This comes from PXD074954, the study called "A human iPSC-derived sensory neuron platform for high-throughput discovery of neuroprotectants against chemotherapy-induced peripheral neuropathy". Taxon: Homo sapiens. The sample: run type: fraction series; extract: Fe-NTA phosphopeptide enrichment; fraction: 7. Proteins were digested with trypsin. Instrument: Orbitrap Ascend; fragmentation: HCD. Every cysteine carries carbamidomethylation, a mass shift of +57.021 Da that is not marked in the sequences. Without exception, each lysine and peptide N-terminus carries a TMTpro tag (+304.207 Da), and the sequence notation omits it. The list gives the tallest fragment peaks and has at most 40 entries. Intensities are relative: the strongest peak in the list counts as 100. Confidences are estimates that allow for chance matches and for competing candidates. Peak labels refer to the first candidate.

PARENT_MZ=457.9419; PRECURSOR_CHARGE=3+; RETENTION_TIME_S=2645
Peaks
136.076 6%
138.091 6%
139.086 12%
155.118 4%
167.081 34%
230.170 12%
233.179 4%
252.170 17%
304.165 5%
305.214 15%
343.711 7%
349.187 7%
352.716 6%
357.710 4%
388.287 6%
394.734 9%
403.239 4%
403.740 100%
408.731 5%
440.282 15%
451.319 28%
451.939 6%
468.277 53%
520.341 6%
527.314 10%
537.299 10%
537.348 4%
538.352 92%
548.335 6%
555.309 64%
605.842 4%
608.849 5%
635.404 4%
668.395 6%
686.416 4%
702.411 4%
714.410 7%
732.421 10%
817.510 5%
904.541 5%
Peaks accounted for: 451.319 y1; 538.352 y2; 635.404 y3; 352.716 y4^2+; 817.510 y5; 904.541 y6; 468.277 b1; 555.309 b2; 668.395 b3; 520.341 y2-H2O; 686.416 y4-H2O; 343.711 y4-H2O^2+; 537.299 b2-H2O; 440.282 a1; 527.314 a2; 451.939 prec-H2O^3+; 139.086 internal S(-h2o)P-CO; 167.081 internal S(-h2o)P; 136.076 immonium Y; 305.214 cleaved tag
Peptide candidates:
* YSLS(-h2o)PSK, probable
Elemental formula: C51[13C]14H104N10[15N]4O17; Mass error: -1.2 ppm; Matched intensity: 64%; Backbone bonds with an ion: 6 of 6; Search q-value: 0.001; Observed mass: 1370.804 Da; Stretches of unproven order: none